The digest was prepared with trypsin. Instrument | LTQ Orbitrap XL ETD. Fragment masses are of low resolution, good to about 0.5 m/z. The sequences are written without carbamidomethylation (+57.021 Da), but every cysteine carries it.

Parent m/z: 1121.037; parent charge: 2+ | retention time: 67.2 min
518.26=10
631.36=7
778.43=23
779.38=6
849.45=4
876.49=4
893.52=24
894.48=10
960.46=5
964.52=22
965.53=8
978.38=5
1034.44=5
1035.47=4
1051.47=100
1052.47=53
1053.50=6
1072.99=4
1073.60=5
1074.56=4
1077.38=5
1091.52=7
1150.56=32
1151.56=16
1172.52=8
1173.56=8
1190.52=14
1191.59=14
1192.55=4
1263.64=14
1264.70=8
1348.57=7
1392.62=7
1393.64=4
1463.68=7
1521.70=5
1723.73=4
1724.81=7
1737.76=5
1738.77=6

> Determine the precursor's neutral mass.
Result 2240.059 Da; calc: (m/z − 1.00728) × 2.

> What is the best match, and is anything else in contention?
GILGYTDEELVSADFINDNR
Estimated confidence: 99%

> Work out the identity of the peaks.
518.26	y4
631.36	y5
778.43	y6
779.38	y6 isotope
849.45	b8
876.49	y7-NH3
893.52	y7
894.48	y7 isotope
960.46	b9-H2O
964.52	y8
965.53	y8 isotope
978.38	b9
1034.44	y9-NH3
1035.47	y9-NH3 isotope
1051.47	y9
1052.47	y9 isotope
1073.60	b10-H2O
1074.56	b10-H2O isotope
1091.52	b10
1150.56	y10
1151.56	y10 isotope
1172.52	b11-H2O
1190.52	b11
1263.64	y11
1264.70	y11 isotope
1348.57	b13
1392.62	y12
1393.64	y12 isotope
1463.68	b14
1521.70	y13
1723.73	b16
1737.76	y15
1738.77	y15 isotope